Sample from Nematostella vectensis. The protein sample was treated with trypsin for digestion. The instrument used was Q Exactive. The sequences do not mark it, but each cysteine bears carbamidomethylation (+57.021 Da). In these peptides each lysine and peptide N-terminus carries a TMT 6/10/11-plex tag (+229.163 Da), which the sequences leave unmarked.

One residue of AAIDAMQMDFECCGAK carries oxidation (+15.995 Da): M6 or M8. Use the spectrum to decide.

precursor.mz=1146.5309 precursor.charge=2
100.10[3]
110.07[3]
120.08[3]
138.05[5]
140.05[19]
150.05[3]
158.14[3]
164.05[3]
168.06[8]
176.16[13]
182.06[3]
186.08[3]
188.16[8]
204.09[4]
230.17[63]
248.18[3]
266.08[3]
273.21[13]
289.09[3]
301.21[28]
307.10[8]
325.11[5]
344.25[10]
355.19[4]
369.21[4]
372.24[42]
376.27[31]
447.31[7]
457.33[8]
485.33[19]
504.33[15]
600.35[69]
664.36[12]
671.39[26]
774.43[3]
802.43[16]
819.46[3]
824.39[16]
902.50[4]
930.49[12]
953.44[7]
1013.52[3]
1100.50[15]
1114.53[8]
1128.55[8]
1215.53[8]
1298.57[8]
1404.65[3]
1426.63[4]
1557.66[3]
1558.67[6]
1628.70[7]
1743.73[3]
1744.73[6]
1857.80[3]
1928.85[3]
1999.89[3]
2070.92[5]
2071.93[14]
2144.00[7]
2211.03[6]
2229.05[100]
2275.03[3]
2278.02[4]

The modification is assigned to M8: AAIDAMQM(ox)DFECCGAK. When tested against b6+ at 802.43 and b7+ at 930.49, the placement at M8 holds and the placement at M6 does not.

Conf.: 99%
Assignments: 120.08 (imm F), 230.17 (cleaved tag), 273.21 (a1+), 289.09 (int CGA), 301.21 (b1+), 344.25 (a2+), 372.24 (b2+), 376.27 (y1+), 447.31 (y2+), 457.33 (a3+), 485.33 (b3+), 504.33 (y3+), 600.35 (b4+), 664.36 (y4+), 671.39 (b5+), 774.43 (a6+), 802.43 (b6+), 824.39 (y5+), 902.50 (a7+), 930.49 (b7+), 953.44 (y6+), 1013.52 (b8-CH4SO+), 1100.50 (y7+), 1114.53 (prec-CH4SO++), 1128.55 (b9-CH4SO+), 1215.53 (y8+), 1298.57 (y9-CH4SO+), 1426.63 (y10-CH4SO+), 1557.66 (y11-CH4SO+), 1628.70 (b12+), 1743.73 (y13-CH4SO+)